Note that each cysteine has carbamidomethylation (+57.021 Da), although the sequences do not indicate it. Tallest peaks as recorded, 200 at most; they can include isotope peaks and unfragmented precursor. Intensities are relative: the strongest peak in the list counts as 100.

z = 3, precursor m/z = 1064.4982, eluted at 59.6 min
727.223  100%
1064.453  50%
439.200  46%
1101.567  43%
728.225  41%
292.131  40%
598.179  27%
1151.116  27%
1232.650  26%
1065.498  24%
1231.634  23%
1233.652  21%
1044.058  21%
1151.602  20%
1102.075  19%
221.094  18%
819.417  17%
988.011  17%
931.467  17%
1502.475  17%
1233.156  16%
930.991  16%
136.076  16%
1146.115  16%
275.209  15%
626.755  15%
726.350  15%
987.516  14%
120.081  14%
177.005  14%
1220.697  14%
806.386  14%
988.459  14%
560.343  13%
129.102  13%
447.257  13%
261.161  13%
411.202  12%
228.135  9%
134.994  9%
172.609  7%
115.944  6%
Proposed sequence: GYAFCEYVDINVTDQAIAGLN(deam)GMQLGDKK
ID confidence: about even
Alternatives: GYAFCEYVDIN(deam)VTDQAIAGLNGMQLGDKK (less likely); GYAFCEYVDINVTDQ(deam)AIAGLNGMQLGDKK (less likely); GYAFCEYVDINVTDQAIAGLNGMQ(deam)LGDKK (less likely)
Observed mass: 3190.473 Da
Ion assignments under the best match: {"439.200": "b4+", "1101.567": "y21++", "292.131": "b3+", "1151.116": "y22++", "1232.650": "y12+", "1233.652": "y12+ iso1", "1044.058": "y20++", "1102.075": "y21++ iso1", "221.094": "b2+", "988.011": "y19++ iso1", "136.076": "imm Y", "275.209": "y2+", "987.516": "y19++", "120.081": "imm F", "560.343": "y5+", "129.102": "y1-H2O+", "447.257": "y4+"}

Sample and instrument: Derived from Homo sapiens. The digestion used trypsin. Ions fragmented via HCD.